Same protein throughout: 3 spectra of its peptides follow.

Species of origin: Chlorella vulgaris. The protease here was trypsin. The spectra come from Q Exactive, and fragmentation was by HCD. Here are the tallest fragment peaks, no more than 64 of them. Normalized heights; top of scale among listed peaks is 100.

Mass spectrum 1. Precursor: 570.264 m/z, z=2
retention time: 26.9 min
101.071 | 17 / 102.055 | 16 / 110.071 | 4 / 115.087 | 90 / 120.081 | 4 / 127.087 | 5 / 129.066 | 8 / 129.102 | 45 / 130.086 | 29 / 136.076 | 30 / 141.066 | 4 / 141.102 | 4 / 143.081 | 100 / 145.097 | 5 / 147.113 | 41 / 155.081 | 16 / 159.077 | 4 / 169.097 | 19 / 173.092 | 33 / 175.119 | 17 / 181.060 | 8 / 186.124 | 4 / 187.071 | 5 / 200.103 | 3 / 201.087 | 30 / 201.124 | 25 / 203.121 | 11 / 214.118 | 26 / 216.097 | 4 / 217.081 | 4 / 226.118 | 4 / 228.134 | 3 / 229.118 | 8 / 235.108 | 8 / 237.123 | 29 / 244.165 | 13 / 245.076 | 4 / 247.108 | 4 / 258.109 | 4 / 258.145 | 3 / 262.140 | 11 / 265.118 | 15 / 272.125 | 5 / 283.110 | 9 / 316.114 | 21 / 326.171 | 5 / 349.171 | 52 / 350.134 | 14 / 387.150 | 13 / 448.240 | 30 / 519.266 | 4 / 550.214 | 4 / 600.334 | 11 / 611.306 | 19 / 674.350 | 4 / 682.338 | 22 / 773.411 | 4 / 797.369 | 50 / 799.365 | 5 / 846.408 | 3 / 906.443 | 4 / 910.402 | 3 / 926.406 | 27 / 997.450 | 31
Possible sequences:
1. AAAEDAYVSDK	0.99
Marked peaks: 147.11 y1+; 262.14 y2+; 349.17 y3+; 448.24 y4+; 611.31 y5+; 682.34 y6+; 797.37 y7+; 926.41 y8+; 997.45 y9+; 143.08 b2+; 214.12 b3+; 129.10 y1-H2O+; 130.09 y1-NH3+; 115.09 a2+; 186.12 a3+; 159.08 internal DA-CO; 173.09 internal AE-CO; 187.07 internal DA; 201.09 internal AE; 217.08 internal ED-CO; 235.11 internal AY; 245.08 internal ED; 272.13 internal AAE; 316.11 internal AED; 350.13 internal DAY; 387.15 internal AAED; 102.06 immonium E; 136.08 immonium Y

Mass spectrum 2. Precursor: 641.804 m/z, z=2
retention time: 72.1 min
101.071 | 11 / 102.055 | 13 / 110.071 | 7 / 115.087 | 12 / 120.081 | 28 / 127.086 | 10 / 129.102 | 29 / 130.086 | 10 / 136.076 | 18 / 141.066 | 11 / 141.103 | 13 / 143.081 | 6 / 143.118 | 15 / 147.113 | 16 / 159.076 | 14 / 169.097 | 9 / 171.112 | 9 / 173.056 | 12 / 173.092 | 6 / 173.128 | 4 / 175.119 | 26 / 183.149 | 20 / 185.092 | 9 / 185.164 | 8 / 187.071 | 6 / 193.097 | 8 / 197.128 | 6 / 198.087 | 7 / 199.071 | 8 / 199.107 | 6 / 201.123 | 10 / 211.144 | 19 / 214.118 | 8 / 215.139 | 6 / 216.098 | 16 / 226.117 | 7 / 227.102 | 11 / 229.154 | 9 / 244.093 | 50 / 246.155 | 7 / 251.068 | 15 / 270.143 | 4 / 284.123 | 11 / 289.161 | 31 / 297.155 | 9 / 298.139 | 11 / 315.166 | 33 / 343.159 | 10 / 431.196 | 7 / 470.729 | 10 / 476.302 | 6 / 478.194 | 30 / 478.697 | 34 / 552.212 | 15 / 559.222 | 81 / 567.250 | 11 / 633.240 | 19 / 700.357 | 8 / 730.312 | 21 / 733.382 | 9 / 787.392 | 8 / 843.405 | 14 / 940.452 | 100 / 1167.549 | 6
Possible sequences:
1. GN(deam)AVPLYYDNR	0.98
Marked peaks: 175.12 y1+; 289.16 y2+; 567.25 y4+; 730.31 y5+; 843.41 y6+; 940.45 y7+; 470.73 y7++; 173.06 b2+; 244.09 b3+; 343.16 b4+; 216.10 a3+; 315.17 a4+; 136.08 immonium Y

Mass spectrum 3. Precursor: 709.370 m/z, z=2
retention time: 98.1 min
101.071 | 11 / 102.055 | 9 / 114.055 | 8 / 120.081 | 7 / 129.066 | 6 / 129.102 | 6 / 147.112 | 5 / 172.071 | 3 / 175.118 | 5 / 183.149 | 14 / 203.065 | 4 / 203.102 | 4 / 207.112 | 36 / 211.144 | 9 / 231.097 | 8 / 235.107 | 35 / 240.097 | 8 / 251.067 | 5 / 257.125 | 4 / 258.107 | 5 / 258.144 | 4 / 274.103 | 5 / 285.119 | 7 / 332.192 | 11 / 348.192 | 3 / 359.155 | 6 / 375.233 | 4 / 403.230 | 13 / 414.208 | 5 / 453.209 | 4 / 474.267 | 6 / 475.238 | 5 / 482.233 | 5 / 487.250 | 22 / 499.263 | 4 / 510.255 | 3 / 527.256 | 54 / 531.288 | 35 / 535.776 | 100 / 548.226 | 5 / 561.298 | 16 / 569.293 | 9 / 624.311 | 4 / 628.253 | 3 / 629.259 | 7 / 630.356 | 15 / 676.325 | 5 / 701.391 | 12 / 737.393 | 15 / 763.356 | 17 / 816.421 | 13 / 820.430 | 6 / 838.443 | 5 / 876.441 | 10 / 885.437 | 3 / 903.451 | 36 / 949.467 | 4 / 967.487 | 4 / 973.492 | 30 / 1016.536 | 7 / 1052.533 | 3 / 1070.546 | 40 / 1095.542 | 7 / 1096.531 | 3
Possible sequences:
1. SFLPPLSDGEISR	0.99
Marked peaks: 175.12 y1+; 375.23 y3+; 561.30 y5+; 676.33 y6+; 763.36 y7+; 876.44 y8+; 973.49 y9+; 487.25 y9++; 1070.55 y10+; 535.78 y10++; 235.11 b2+; 348.19 b3+; 1052.53 y10-H2O+; 207.11 a2+; 183.15 internal LP-CO; 203.07 internal SD; 211.14 internal LP; 510.26 internal PPLSD; 102.06 immonium E; 120.08 immonium F

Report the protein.
Ribulose bisphosphate carboxylase small subunit, chloroplastic (RBCS, A0A9D4TMP7).

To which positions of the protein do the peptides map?
SFLPPLSDGEISR (55-67), AAAEDAYVSDK (84-94), GNAVPLYYDNR (101-111).

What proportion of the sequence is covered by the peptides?
19% of the protein: 35 of 180 residues.